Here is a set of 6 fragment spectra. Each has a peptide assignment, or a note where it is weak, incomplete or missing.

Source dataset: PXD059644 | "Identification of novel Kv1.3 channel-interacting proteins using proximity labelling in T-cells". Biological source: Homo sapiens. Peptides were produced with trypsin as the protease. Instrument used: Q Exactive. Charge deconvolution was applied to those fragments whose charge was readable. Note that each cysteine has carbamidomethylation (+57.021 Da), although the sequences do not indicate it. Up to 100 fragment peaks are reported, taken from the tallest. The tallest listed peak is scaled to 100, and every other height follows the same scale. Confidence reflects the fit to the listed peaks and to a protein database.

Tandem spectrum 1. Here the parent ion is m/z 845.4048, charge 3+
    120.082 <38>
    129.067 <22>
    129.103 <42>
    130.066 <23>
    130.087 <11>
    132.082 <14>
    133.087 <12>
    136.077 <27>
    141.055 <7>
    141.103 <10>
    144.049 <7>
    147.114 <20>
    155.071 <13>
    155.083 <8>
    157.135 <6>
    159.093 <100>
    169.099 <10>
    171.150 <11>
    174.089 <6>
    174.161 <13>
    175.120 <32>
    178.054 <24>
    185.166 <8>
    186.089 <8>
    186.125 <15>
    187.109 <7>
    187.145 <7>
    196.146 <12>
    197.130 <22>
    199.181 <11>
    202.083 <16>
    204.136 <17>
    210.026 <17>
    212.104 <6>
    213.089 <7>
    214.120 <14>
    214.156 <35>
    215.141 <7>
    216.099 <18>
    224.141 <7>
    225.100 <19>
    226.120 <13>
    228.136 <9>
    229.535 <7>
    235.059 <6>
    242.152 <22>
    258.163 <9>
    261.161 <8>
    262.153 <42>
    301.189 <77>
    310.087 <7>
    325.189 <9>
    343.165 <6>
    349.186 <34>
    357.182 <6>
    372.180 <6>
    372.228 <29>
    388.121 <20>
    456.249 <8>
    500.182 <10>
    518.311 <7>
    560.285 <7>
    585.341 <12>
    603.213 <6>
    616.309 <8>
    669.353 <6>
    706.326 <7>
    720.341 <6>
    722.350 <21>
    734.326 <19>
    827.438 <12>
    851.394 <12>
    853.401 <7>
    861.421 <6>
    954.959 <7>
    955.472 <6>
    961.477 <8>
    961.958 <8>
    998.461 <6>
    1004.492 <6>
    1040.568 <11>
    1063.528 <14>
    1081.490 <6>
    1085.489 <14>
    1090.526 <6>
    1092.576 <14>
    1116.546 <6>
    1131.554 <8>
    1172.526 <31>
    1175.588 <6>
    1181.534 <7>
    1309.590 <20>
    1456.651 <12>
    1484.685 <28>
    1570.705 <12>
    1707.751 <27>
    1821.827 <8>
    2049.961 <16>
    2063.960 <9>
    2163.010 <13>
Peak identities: 175.120: y1 +R, 722.350: y7, 851.394: y8 +E, 998.461: y9 +F, 1085.489: y10 +S, 1172.526: y11 +S, 1309.590: y12 +H, 1456.651: y13 +F, 1570.705: y14 +N, 1707.751: y15 +H, 242.152: b2 +QI, 258.163: y2-H2O, 1081.490: y19-NH3²⁺, 224.141: b2-H2O, 214.156: a2, 120.082: imm F
First choice: QILQETIHNFHSSFESSASNTR selected as M+1
Assignment confidence: 0.85
Lower-ranked matches: QILQ[Deamidated]ETIHNFHSSFESSASNTR (0.10)
The 1 Da shift has two readings: isotope or deamidation.
Molecular formula: C108H165N33O38
Monoisotopic mass: 2532.1993 Da
Bonds covered: 11 of 21
Source protein: Ankyrin repeat and SAM domain-containing protein 6 (ANKS6, Q68DC2)
Order not fixed by the main ion series: Q1-I2, L3-I7, S16-T21

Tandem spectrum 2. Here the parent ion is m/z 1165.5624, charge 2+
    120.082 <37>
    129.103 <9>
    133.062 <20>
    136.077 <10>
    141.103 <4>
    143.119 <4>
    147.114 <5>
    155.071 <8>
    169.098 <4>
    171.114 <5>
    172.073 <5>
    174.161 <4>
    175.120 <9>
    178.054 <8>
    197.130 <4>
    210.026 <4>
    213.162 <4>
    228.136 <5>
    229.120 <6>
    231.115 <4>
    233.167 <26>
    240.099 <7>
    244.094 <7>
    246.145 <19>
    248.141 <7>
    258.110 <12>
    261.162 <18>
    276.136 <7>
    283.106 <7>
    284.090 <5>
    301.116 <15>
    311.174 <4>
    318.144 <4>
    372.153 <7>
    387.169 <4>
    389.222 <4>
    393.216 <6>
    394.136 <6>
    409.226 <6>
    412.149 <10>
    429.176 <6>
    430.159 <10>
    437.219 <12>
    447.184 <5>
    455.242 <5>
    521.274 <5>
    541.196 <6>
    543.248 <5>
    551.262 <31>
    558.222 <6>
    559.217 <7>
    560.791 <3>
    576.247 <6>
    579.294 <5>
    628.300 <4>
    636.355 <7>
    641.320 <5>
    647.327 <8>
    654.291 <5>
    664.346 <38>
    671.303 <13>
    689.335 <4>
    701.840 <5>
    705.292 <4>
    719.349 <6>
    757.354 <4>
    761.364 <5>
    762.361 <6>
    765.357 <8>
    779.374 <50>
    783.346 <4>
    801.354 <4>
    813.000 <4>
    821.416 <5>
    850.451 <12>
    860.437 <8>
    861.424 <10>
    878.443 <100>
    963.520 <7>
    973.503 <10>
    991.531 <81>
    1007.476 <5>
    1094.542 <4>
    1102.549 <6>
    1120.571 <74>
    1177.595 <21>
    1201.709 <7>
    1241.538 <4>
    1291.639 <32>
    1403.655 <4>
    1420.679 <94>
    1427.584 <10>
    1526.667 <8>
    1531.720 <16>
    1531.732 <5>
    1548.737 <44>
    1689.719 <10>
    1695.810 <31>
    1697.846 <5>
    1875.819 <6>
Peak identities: 175.120: y1 +R, 447.184: b4, 878.443: b7 +RKF, 991.531: b8 +L, 1120.571: b9 +E, 1177.595: b10 +G, 1291.639: b11 +N, 429.176: b4-H2O, 860.437: b7-H2O, 861.424: b7-NH3, 1102.549: b9-H2O, 1548.737: b14-H2O, 850.451: a7, 120.082: imm F
First choice: DSMIRKFLEGNSMGMTNLER selected as M+1
Assignment confidence: 0.60

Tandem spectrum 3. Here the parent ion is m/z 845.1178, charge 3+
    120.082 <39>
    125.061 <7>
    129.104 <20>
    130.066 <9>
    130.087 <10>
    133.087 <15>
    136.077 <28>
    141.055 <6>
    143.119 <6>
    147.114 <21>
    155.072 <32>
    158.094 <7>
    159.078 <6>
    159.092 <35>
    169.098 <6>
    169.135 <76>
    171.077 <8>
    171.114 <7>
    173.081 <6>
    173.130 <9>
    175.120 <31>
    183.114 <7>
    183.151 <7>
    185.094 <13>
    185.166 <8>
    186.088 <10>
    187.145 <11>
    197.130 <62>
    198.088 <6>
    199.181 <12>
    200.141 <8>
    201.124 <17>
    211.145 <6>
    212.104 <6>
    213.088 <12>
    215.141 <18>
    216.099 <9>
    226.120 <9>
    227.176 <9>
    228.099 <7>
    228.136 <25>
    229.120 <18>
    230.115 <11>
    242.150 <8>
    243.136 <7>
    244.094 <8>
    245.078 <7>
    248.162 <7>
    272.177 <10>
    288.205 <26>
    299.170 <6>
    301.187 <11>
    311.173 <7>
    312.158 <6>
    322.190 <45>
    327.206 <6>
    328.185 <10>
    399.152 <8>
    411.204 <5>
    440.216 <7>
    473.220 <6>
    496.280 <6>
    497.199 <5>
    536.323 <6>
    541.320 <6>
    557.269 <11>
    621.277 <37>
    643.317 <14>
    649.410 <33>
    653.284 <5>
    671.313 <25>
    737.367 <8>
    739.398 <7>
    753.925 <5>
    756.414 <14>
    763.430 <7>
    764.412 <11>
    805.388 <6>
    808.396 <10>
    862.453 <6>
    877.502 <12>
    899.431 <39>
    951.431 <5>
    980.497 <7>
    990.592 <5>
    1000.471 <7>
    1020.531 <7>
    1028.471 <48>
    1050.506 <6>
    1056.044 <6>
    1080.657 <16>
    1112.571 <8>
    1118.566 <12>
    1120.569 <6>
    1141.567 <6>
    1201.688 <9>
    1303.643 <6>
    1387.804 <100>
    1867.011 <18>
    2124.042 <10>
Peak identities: 175.120: y1 +R, 288.205: y2 +I, 536.323: y4 +FT, 649.410: y5 +I, 990.592: y8 +LLD, 1387.804: y12, 1867.011: y17, 1112.571: y21²⁺, 197.130: b2 +PV, 158.094: y1-NH3, 753.925: y13-H2O²⁺, 862.453: b10-H2O, 169.135: a2, 244.094: int. AGD, 327.206: int. VIN, 120.082: imm F
First choice: PVINAGDGVGEHPTQALLDIFTIR
Assignment confidence: 0.80

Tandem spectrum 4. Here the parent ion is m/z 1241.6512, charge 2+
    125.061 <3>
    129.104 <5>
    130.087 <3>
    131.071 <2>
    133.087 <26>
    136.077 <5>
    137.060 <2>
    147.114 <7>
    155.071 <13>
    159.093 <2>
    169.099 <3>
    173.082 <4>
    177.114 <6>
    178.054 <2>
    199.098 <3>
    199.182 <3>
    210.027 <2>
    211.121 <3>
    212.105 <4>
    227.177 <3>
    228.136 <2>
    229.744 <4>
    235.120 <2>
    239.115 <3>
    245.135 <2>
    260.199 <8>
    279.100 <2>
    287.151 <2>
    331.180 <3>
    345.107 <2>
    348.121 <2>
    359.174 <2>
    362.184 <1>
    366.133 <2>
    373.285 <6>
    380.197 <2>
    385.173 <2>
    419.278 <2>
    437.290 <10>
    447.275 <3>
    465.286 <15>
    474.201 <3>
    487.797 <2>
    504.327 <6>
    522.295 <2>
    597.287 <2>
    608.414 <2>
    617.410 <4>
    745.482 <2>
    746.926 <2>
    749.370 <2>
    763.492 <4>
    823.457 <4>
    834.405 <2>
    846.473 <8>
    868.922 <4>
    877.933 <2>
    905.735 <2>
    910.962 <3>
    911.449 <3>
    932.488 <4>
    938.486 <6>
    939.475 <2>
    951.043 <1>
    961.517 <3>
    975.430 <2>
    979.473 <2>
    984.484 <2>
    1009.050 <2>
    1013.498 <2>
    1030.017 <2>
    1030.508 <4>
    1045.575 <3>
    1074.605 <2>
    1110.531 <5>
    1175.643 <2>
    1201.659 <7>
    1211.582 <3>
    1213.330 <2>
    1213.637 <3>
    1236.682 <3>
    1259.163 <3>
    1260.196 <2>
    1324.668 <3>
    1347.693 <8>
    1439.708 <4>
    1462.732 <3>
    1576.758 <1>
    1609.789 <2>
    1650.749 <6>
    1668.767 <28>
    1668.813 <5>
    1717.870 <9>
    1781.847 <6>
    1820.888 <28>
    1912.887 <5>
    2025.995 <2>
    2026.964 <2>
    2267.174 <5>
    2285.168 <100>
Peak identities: 147.114: y1 +K, 260.199: y2 +I, 373.285: y3 +L, 504.327: y4 +M, 617.410: y5 +I, 846.473: y7 +ND, 961.517: y8 +D, 1074.605: y9 +L, 1175.643: y10 +T, 129.104: y1-H2O, 130.087: y1-NH3
First choice: AKIITHPNFNGNTLDNDIMLIK
Assignment confidence: 0.85
Molecular formula: C110H180N30O33S
Monoisotopic mass: 2481.3050 Da
Mass error: -6.9 ppm
Bonds covered: 9 of 21
Source protein: Trypsin (P00761)
Order not fixed by the main ion series: A1-N12, N16-D17

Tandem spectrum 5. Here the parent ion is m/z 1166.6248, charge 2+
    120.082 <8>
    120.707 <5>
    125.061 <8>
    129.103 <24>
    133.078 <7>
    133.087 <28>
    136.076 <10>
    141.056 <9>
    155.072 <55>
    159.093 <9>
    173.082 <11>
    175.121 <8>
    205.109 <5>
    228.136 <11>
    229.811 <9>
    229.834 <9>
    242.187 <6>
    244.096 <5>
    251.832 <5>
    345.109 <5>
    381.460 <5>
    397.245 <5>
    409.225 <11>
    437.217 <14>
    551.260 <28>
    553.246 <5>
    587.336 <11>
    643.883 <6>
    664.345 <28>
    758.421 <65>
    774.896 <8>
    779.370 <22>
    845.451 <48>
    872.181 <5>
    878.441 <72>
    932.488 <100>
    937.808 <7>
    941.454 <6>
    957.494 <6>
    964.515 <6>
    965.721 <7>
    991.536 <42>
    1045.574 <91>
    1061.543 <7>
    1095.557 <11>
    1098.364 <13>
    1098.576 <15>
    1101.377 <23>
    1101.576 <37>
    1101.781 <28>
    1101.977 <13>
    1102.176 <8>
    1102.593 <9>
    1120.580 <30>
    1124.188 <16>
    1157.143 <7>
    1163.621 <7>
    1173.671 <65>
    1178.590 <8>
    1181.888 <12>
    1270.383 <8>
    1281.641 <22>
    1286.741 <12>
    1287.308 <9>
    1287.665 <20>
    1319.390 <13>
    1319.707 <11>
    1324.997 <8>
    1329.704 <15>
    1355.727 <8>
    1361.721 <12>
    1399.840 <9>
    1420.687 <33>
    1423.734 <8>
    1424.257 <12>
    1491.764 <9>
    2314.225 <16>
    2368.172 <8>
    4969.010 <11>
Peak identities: 175.121: y1 +R, 758.421: y7, 845.451: y8 +S, 932.488: y9 +S, 1045.574: y10 +L, 1173.671: y11 +K, 587.336: y11²⁺, 1286.741: y12 +I, 643.883: y12²⁺, 1399.840: y13 +L, 1287.665: b11, 345.109: int. DND
First choice: NTLDNDIM[Oxidation]LIKLSSPATLNSR
Assignment confidence: 0.90
Molecular formula: C98H170N28O35S
Monoisotopic mass: 2331.2104 Da
Mass error: +10.6 ppm
Bonds covered: 8 of 20
Source protein: Trypsin (P00761)
Order not fixed by the main ion series: N1-M8, P15-S20

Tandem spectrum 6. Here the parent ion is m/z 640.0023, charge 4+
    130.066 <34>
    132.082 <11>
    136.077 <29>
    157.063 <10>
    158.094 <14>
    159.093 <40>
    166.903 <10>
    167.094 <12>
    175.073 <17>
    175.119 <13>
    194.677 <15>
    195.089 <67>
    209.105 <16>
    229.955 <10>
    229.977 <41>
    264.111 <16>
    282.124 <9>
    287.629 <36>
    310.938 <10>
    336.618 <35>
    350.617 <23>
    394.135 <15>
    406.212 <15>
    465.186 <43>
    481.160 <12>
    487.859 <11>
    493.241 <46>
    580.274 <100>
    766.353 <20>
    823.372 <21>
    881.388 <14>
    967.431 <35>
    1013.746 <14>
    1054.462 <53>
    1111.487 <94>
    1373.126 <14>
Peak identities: 175.119: y1 +R, 406.212: y4 +SSG, 493.241: y5 +S, 580.274: y6 +S, 766.353: y7 +W, 823.372: y8 +G, 967.431: y10 +GS, 1054.462: y11 +S, 1111.487: y12 +G, 195.089: b2 +HG, 282.124: b3 +S, 350.617: b7²⁺, 394.135: b8²⁺ +S, 481.160: b10²⁺ +SS, 158.094: y1-NH3, 264.111: b3-H2O, 465.186: b6-H3PO4, 167.094: a2, 157.063: int. SS-H2O, 175.073: int. SS, 136.077: imm Y, 159.093: imm W
First choice: HGSGS[Phospho]GHSSSYGQHGSGSGWSSSSGR
Assignment confidence: 0.65
Lower-ranked matches: HGS[Phospho]GSGHSSSYGQHGSGSGWSSSSGR (0.25)
Positional isomers that this scan does not fully resolve.
Source protein: Hornerin (HRNR, Q86YZ3)